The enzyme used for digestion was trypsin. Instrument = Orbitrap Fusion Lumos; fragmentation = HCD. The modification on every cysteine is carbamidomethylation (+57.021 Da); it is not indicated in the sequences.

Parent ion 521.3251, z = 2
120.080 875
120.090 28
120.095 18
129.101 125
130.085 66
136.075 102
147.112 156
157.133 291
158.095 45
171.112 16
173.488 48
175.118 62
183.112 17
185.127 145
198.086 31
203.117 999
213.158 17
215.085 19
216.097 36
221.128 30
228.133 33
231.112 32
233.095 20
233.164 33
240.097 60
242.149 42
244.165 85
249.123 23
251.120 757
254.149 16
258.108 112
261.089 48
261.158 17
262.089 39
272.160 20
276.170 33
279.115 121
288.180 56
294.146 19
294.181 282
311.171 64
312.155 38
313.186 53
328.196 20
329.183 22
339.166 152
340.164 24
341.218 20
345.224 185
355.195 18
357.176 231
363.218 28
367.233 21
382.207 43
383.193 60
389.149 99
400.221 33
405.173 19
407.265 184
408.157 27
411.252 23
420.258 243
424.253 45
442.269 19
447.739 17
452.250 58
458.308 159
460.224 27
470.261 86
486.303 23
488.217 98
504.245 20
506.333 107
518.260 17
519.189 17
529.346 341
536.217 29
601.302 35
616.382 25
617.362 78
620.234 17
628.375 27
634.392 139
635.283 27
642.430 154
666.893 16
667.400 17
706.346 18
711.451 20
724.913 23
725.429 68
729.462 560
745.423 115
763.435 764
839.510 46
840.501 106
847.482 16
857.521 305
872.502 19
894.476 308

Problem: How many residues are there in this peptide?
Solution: Its length is 10 residues.

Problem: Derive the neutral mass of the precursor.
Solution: The neutral mass is 1040.636 Da, from (m/z − 1.00728) × 2.

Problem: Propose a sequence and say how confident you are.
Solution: ALQSLALGLR
Probability correct: 99%

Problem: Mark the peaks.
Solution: y1 = 175.118, y3 = 345.224, y4 = 458.308, y5 = 529.346, y6 = 642.430, y7 = 729.462, y8 = 857.521, b2 = 185.127, b3 = 313.186, b4 = 400.221, y1-NH3 = 158.095, y3-NH3 = 328.196, y7-H2O = 711.451, y8-H2O = 839.510, y8-NH3 = 840.501, y8-H2O²⁺ = 420.258, b4-H2O = 382.207, b4-NH3 = 383.193, a2 = 157.133, ALG internal = 242.149, SLA-H2O internal = 254.149, SLA internal = 272.160, LQS-H2O internal = 311.171, LQS internal = 329.183, LQSL internal = 442.269

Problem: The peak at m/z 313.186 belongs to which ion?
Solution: What appears at m/z 313.186 is b3, namely the first 3 residues (ALQ), charge 1+.

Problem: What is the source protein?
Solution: Ras GTPase-activating-like protein IQGAP1 (Iqgap1, Q9JKF1), residues 327 to 336; it is shared, with other genes numbering 1.

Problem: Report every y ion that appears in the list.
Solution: y1, y3, y4, y5, y6, y7 and y8.